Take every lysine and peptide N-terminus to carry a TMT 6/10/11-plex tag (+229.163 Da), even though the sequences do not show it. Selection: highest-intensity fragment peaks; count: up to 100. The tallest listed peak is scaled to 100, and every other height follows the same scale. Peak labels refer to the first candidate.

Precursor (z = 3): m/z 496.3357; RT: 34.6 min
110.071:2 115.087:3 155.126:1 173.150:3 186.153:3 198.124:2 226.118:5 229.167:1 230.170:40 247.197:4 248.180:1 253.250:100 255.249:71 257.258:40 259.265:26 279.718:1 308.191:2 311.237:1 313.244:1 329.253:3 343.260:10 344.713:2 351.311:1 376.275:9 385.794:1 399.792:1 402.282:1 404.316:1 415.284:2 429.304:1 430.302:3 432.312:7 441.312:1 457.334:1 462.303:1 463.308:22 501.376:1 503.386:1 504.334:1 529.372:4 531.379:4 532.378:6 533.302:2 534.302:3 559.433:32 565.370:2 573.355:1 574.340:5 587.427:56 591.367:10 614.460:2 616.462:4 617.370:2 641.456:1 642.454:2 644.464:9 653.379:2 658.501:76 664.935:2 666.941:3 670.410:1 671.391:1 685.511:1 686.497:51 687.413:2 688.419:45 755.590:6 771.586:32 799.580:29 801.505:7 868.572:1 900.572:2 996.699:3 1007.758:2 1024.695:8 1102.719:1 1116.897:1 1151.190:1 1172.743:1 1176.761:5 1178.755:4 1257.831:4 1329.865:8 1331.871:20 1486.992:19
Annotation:
198.124 int. PQ-CO
226.118 int. PQ
230.170 cleaved tag
344.713 y4++
376.275 y1
463.308 y2
504.334 b5-NH3++
559.433 a1
573.355 y3-H2O
574.340 y3-NH3
587.427 b1
591.367 y3
658.501 a2
670.410 y4-H2O
671.391 y4-NH3
686.497 b2
688.419 y4
771.586 a3
799.580 b3
801.505 y5
900.572 y6
996.699 a5
1024.695 b5
1486.992 precursor
Candidates: {"KVLPQSK": 0.99}
Explained intensity: 53%; Bond coverage: 6 of 6; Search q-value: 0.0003; Observed mass: 1485.985 Da; Order taken from the database: none

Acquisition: This one is from Lathyrus oleraceus subsp. oleraceus. Recorded for this sample: material: seed protein isolate. The digestion used trypsin. For these measurements the instrument was Q Exactive.